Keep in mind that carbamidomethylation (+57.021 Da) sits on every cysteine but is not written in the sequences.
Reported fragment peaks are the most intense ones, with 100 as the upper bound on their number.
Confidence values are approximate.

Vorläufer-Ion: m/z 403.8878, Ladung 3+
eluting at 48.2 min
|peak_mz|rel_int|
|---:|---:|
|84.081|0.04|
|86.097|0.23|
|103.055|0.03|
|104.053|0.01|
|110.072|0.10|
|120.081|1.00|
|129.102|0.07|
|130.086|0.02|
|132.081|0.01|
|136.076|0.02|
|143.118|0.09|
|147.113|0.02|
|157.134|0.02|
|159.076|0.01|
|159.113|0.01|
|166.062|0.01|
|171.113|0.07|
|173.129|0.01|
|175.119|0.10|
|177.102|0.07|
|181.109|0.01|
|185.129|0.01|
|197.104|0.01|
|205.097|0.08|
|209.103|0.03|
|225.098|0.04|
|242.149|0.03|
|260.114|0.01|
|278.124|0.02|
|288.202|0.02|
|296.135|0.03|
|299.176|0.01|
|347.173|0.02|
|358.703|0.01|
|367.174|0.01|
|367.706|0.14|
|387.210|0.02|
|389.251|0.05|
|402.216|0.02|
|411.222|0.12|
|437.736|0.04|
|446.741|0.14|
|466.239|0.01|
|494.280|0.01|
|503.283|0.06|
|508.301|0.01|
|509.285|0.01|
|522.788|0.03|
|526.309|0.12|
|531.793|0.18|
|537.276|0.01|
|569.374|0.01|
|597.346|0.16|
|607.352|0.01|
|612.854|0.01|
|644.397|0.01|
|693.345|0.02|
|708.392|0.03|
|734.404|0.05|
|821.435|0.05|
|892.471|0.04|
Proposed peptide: FGLASHAHTIR [confident]
Modifications: none; Theoretical neutral mass: 1208.6414 Da; Explained intensity: 89%; Bond coverage: 10 of 10; Protein match: ATP-binding cassette sub-family F member 1 (NEMVEDRAFT_v1g172449, A7SNE4); Taxon: Nematostella vectensis
Fragment ions:
mz,ion
86.097,immonium L/I
110.072,immonium H
120.081,immonium F
143.118,int GL-CO
157.134,int LA-CO
159.076,int AS
171.113,int GL
175.119,y(1)
177.102,a(2)
181.109,int HA-CO
185.129,int LA
197.104,int SH-CO
205.097,b(2)
209.103,int HA
225.098,int SH
242.149,int GLA
278.124,int ASH-H2O
288.202,y(2)
296.135,int ASH
299.176,y(5) 2+
358.703,y(6)-H2O 2+
367.174,int ASHA
367.706,y(6) 2+
389.251,y(3)
402.216,y(7)-H2O 2+
411.222,y(7) 2+
437.736,y(8)-H2O 2+
446.741,y(8) 2+
494.280,y(9)-H2O 2+
503.283,y(9) 2+
508.301,y(4)-H2O
509.285,y(4)-NH3
522.788,y(10)-H2O 2+
526.309,y(4)
531.793,y(10) 2+
597.346,y(5)
734.404,y(6)
821.435,y(7)
892.471,y(8)

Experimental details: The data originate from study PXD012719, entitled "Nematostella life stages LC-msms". Sample: Nematostella vectensis. Digestion of the proteins employed trypsin. Acquisition: HCD on Q Exactive.